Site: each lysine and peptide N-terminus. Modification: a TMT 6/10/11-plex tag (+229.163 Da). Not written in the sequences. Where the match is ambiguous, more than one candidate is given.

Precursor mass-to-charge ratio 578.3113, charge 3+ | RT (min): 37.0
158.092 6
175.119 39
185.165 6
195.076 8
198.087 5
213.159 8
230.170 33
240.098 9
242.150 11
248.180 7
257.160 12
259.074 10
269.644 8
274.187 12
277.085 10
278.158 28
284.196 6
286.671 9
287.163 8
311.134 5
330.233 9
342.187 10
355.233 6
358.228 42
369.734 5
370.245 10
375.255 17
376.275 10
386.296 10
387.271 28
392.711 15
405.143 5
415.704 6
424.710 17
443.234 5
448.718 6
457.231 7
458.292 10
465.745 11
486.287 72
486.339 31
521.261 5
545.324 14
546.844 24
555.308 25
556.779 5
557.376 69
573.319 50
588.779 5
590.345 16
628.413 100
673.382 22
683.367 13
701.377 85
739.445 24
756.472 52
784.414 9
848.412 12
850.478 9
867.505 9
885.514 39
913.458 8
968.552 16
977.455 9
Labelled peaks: y1-NH3 at 158.09, y1 at 175.12, internal VL-CO at 185.17, internal VL at 213.16, intact tag at 230.17, internal AAV at 242.15, y2-NH3 at 257.16, internal M(+15.99)E-H2O at 259.07, y2 at 274.19, internal M(+15.99)E at 277.09, internal AVL at 284.20, a1 at 330.23, internal AAVL at 355.23, b1 at 358.23, y3-NH3 at 370.25, y3 at 387.27, internal QM(+15.99)E at 405.14, a2 at 458.29, b2 at 486.29, y4 at 486.34, a3 at 545.32, b3-H2O at 555.31, y5 at 557.38, b3 at 573.32, y6 at 628.41, a4 at 673.38, b4-H2O at 683.37, b4 at 701.38, y7-NH3 at 739.45, y7 at 756.47, b5-CH4SO at 784.41, b5 at 848.41, y8-H2O at 867.51, y8 at 885.51, b6-CH4SO at 913.46, y9-CH4SO at 968.55, b6 at 977.46
Matches:
#1 QQSQM(+15.99)EQAAVLVR	99%
Mods: oxidation on M5
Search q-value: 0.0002
Protein: Oxysterol-binding protein (Osbp, O18397)
Organism: Drosophila melanogaster

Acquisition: Sample organism: Drosophila melanogaster. The sample: run type: fraction series; strain: w1118; material: thorax (skeletal muscle), male; mixed conditions: age 1 week and 8 weeks; fraction: 10. The protein sample was treated with trypsin for digestion. The spectra come from Orbitrap Fusion, and fragmentation was by HCD.